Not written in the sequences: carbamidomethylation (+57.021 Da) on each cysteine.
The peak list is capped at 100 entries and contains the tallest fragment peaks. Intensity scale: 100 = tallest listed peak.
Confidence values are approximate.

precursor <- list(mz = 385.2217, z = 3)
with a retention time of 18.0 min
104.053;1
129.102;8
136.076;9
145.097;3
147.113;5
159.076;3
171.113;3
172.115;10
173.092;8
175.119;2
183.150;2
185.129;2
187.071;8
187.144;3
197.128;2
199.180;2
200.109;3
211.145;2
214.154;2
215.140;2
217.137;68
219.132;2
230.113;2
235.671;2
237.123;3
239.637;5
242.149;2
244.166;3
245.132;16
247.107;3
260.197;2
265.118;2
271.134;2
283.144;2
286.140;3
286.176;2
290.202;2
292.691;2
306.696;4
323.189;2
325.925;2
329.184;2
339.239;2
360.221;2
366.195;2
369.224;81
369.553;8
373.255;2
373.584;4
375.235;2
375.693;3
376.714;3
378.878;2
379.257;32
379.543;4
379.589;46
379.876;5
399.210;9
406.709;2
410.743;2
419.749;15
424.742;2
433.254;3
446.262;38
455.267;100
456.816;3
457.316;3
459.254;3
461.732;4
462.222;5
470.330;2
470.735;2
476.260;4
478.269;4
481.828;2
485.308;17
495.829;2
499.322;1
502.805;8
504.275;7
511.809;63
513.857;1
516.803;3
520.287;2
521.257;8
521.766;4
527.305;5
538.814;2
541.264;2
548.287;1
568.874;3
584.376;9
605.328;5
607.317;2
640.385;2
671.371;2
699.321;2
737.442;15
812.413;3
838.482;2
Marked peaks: 175.119 is y1 | 399.210 is y3 | 200.109 is y3²⁺ | 527.305 is y4 | 640.385 is y5 | 737.442 is y6 | 369.224 is y6²⁺ | 838.482 is y7 | 419.749 is y7²⁺ | 455.267 is y8²⁺ | 511.809 is y9²⁺ | 245.132 is b2 | 360.221 is y6-H2O²⁺ | 410.743 is y7-H2O²⁺ | 446.262 is y8-H2O²⁺ | 502.805 is y9-H2O²⁺ | 217.137 is a2 | 379.543 is p-NH3³⁺ | 145.097 is AT-CO internal | 173.092 is AT internal | 183.150 is PL-CO internal | 185.129 is IA internal | 211.145 is PL internal | 286.176 is IAT internal | 339.239 is PLK internal | 104.053 is M immonium | 379.876 is p-NH3³⁺ isotope
Possible peptides:
1. MIATPLKHSR	very high
Modifications: none
Chemical formula: C50H88N16O13S
Monoisotopic mass: 1152.6437 Da
Mass error: -0.4 ppm
Order taken from the database: H8-S9

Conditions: Sample conditions: run type: standard. Fragmentation was carried out by HCD. Material: synthetic peptides.